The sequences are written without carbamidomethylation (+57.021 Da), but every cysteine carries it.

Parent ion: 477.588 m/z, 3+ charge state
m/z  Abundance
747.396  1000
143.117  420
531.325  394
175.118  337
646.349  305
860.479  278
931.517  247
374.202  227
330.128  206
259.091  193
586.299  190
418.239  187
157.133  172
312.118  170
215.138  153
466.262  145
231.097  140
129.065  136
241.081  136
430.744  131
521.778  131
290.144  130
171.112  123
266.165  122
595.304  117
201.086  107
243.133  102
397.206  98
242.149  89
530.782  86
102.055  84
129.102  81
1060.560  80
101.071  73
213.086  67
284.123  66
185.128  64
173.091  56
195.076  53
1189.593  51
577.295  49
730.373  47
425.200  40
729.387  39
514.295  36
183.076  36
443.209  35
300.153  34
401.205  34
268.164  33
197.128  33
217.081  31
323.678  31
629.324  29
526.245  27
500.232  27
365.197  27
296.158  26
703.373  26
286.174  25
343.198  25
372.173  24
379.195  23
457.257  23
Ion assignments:
175.118 → y(1)
290.144 → y(2)
418.239 → y(3)
531.325 → y(4)
266.165 → y(4)^2+
646.349 → y(5)
323.678 → y(5)^2+
747.396 → y(6)
374.202 → y(6)^2+
860.479 → y(7)
430.744 → y(7)^2+
931.517 → y(8)
466.262 → y(8)^2+
1060.560 → y(9)
530.782 → y(9)^2+
1189.593 → y(10)
595.304 → y(10)^2+
397.206 → y(10)^3+
129.065 → b(2)
242.149 → b(3)
500.232 → b(5)
514.295 → y(4)-17
629.324 → y(5)-17
729.387 → y(6)-18
730.373 → y(6)-17
365.197 → y(6)-18^2+
457.257 → y(8)-18^2+
521.778 → y(9)-18^2+
586.299 → y(10)-18^2+
101.071 → a(2)
143.117 → internal GI-28
157.133 → internal AI-28
171.112 → internal GI
173.091 → internal EA-28
183.076 → internal EA-18
185.128 → internal AI
197.128 → internal IT-18
201.086 → internal EA
215.138 → internal IT
217.081 → internal TD
231.097 → internal EE-28
241.081 → internal EE-18
243.133 → internal IE
259.091 → internal EE
268.164 → internal AIT-18
286.174 → internal AIT
300.153 → internal GIE
312.118 → internal EEA-18
330.128 → internal EEA
372.173 → internal IEE
443.209 → internal IEEA
102.055 → imm E
Call: AGIEEAITDLKDR (high)
Modified residues: none
Elemental formula: C60H103N17O23
Monoisotopic mass: 1429.7413 Da
Explained intensity: 93%
Bond coverage: 11 of 12
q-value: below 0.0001
Protein's organism: Phaeodactylum tricornutum
Order not shown by the fragments: A1-G2

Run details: Origin (species): Phaeodactylum tricornutum. Experimental condition: material: cells. The proteins underwent trypsin digestion. Acquired on Q Exactive Plus.